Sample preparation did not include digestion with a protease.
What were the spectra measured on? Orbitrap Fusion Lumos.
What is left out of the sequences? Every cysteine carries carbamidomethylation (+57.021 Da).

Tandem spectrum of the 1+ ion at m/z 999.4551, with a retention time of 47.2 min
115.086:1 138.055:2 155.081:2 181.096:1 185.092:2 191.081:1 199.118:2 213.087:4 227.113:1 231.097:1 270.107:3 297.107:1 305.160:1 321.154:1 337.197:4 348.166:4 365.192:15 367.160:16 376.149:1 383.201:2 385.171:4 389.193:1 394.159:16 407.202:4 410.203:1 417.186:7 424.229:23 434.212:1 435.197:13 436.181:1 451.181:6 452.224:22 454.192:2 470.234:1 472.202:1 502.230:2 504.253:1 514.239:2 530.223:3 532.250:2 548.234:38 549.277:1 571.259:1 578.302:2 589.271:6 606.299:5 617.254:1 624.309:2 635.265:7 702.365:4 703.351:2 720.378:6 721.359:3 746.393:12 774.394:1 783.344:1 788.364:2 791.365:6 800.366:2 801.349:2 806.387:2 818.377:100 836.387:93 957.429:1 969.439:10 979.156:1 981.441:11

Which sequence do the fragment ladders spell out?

Precursor record: m/z 999.4551 | charge 1+ | neutral mass 998.448 Da.

y ladder, read from the C-terminal end, beginning with water plus a proton (19.018):
y2 297.107: +278.089 = a gap that fits D + Y, or F + M, or M + M(+15.99) (order open)
y3 394.159: +97.052 = P
y4 451.181: +57.022 = G
y5 548.234: +97.053 = P
y6 635.265: +87.031 = S
y7 791.365: +156.100 = R
Last y ion to MH+: 208.09 = a gap that fits A + H (order open)

With a proton (1.007) as the starting point, the b ladder from the N-terminus reads:
b 365.192: +364.185 = a gap, left open
b 452.224: +87.032 = S
b 549.277: +97.053 = P
b 606.299: +57.022 = G
b 703.351: +97.052 = P
b 818.377: +115.026 = D
MH+ minus water minus the last b ion: 163.07 = Y

These steps get as far as [gap 208.09]RSPGPDY, leaving the gaps open.

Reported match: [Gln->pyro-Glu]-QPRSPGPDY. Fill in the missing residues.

208.09 Da is [Gln->pyro-Glu]-QP, whose residues add up to 208.085.
The peptide's calculated mass is 998.446 Da.

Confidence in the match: firm
Marked peaks: 297.107 [y2]; 394.159 [y3]; 451.181 [y4]; 548.234 [y5]; 635.265 [y6]; 791.365 [y7]; 365.192 [b3]; 452.224 [b4]; 549.277 [b5]; 606.299 [b6]; 703.351 [b7]; 818.377 [b8]; 376.149 [y3-H2O]; 530.223 [y5-H2O]; 617.254 [y6-H2O]; 434.212 [b4-H2O]; 435.197 [b4-NH3]; 532.250 [b5-NH3]; 589.271 [b6-NH3]; 800.366 [b8-H2O]; 801.349 [b8-NH3]; 181.096 [a2]; 337.197 [a3]; 424.229 [a4]; 578.302 [a6]; 981.441 [prec-H2O]; 155.081 [internal-PG]; 185.092 [internal-SP]; 213.087 [internal-PD]; 270.107 [internal-GPD]; 367.160 [internal-PGPD]